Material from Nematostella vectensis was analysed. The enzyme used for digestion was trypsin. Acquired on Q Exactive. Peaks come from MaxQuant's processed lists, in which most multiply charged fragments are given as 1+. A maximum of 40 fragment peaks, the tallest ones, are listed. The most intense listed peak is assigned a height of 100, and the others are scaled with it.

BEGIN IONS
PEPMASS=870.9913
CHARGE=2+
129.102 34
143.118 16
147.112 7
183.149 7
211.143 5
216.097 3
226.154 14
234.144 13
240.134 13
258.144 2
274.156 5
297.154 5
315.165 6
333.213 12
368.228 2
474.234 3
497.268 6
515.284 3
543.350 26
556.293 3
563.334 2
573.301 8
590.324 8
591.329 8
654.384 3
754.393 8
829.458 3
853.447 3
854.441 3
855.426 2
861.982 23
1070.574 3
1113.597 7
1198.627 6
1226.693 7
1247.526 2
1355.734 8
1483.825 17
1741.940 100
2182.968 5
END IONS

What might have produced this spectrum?
EKKELEDVVQPIVSK [very strong]

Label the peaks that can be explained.
147.112 is y1; 234.144 is y2; 333.213 is y3; 543.350 is y5; 1113.597 is y10; 1226.693 is y11; 1355.734 is y12; 1483.825 is y13; 258.144 is b2; 515.284 is b4; 1070.574 is b9; 1198.627 is b10; 129.102 is y1-H2O; 654.384 is y6-NH3; 240.134 is b2-H2O; 368.228 is b3-H2O; 497.268 is b4-H2O; 861.982 is p-H2O(2+)

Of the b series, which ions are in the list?
b2, b4, b9 and b10.